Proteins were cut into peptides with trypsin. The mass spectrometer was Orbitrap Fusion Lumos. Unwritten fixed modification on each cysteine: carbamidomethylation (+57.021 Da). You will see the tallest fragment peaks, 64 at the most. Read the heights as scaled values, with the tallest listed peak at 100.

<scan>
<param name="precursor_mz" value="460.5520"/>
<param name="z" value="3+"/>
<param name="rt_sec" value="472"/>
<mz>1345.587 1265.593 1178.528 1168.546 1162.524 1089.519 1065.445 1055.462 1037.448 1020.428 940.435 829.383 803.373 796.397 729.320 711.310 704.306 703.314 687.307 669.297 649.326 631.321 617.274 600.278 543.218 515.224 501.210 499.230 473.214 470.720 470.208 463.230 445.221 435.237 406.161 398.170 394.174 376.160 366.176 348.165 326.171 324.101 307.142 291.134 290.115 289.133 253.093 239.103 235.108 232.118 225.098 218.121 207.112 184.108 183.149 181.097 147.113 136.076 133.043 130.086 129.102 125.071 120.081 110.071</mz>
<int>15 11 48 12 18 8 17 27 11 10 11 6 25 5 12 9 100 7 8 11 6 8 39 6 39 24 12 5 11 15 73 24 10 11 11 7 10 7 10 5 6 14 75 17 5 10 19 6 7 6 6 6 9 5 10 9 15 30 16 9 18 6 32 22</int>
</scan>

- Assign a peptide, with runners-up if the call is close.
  {"NPIDHVSFYCK": "99%"}

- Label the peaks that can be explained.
  Imm-H 110.07, Imm-F 120.08, y1-18 129.10, y1-17 130.09, Imm-C(cam) 133.04, Imm-Y 136.08, y1 147.11, a2 184.11, SF-28 internal 207.11, DH-28 internal 225.10, SF internal 235.11, DH internal 253.09, y2-18 289.13, y2-17 290.12, y2 307.14, YC internal 324.10, PID internal 326.17, IDH internal 366.18, SFY internal 398.17, PIDH internal 463.23, y3 470.21, y7^2+ 470.72, y4 617.27, PIDHVS internal 649.33, y5 704.31, y6 803.37, y7 940.44, y8-18 1037.45, y8 1055.46, y9 1168.55, y10 1265.59

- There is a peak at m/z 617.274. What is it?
  The signal at m/z 617.274 is annotated y4: the last 4 residues (FYCK), charge 1+.

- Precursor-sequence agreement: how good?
  Since the calculated m/z is 460.5519, the error works out to +0.1 ppm.